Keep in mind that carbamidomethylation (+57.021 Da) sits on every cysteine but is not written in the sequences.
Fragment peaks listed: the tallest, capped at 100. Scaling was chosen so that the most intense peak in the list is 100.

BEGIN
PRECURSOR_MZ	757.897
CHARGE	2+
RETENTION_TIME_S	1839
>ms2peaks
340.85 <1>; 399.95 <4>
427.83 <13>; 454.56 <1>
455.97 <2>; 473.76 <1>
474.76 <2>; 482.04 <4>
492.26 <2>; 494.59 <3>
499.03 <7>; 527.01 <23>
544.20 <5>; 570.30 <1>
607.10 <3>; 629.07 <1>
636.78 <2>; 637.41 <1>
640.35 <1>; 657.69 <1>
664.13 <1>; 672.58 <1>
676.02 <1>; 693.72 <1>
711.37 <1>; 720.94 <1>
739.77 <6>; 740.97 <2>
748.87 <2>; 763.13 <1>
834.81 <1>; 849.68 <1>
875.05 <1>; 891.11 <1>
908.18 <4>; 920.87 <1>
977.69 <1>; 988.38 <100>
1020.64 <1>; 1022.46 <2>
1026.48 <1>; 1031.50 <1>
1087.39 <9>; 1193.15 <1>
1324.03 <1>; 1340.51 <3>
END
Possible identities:
- VAAWVPQGVDAVM(ox)R | confident
Modified residues: oxidation on M13 | Formula: C67H107N19O19S | Monoisotopic mass: 1513.7711 Da | Share of listed intensity explained: 78% | Cleavages seen: 4 of 13 | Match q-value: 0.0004 | Organism: Trichococcus patagoniensis
Ion assignments: 607.10 is y5 | 988.38 is y9 | 494.59 is y9^2 | 1087.39 is y10 +V | 544.20 is y10^2 | 427.83 is b4 | 527.01 is b5 +V | 908.18 is b9 | 1340.51 is b13 | 399.95 is a4 | 499.03 is a5 | 748.87 is p-H2O^2

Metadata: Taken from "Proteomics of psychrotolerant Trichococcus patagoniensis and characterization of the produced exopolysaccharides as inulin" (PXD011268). organism=Trichococcus patagoniensis. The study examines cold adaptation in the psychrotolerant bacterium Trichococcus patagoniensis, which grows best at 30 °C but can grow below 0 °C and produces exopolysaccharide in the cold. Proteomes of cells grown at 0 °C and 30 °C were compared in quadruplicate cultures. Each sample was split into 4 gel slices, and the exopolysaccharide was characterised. The sample: strain: DSM 18806T; material: cells; treatment: growth at 0 °C; extract: French press lysate, in-gel tryptic digest; fraction: gel slice c. Proteins were proteolysed with trypsin. Acquisition: CID on LTQ Orbitrap. The fragment scans are low resolution (about ±0.5 m/z).